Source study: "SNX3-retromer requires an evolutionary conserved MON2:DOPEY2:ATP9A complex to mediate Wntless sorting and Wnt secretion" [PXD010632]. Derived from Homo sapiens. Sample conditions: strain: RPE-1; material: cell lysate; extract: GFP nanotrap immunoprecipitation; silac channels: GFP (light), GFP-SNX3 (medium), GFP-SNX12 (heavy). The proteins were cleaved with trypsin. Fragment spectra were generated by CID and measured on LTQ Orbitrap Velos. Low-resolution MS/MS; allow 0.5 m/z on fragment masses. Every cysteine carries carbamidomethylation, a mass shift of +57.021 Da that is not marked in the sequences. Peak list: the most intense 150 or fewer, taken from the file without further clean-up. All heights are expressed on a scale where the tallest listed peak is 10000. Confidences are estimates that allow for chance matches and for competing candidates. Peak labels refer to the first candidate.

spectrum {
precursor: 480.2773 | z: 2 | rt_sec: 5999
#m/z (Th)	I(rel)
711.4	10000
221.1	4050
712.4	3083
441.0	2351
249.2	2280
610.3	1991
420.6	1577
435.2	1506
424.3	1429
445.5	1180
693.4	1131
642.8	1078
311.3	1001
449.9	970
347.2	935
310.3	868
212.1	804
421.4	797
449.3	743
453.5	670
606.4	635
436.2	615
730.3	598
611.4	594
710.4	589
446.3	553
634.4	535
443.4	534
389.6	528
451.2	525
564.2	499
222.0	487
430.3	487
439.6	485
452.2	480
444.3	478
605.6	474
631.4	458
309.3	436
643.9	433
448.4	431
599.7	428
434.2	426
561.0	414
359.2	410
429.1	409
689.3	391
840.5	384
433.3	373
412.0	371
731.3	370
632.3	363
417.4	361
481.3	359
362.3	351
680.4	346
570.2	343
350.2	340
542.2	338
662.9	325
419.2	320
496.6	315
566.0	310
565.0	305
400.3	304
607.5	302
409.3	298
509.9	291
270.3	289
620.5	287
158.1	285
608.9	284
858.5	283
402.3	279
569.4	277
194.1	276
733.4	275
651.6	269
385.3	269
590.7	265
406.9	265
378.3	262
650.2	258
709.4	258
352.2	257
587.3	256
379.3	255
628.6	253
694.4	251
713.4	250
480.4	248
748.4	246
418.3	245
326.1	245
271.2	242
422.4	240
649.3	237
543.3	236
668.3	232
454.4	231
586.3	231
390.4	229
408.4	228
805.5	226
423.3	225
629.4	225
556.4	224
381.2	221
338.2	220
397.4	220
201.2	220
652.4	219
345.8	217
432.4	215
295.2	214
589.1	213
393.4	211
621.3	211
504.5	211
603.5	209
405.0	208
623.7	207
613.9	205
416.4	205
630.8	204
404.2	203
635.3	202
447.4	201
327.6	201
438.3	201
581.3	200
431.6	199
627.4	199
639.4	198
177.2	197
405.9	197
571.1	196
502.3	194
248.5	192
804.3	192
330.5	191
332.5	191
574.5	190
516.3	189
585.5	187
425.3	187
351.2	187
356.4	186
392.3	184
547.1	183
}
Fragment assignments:
mz,ion
212.1,y_2
311.3,y_3
424.3,y_4
610.3,y_5
711.4,y_6
858.5,y_7
249.2,b_2
350.2,b_3
649.3,b_5
748.4,b_6
805.5,b_7
693.4,y_6-H2O
347.2,y_6-H2O²⁺
840.5,y_7-H2O
631.4,b_5-H2O
221.1,a_2
425.3,y_4 isotope
611.4,y_5 isotope
712.4,y_6 isotope
Likeliest peptide: TFTWLVGK(+8.01)
Confidence: 99%
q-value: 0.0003
Protein: Unconventional myosin-Ic (MYO1C, O00159)
Residues: 389-396
Organism: Homo sapiens
Neutral mass: 958.540 Da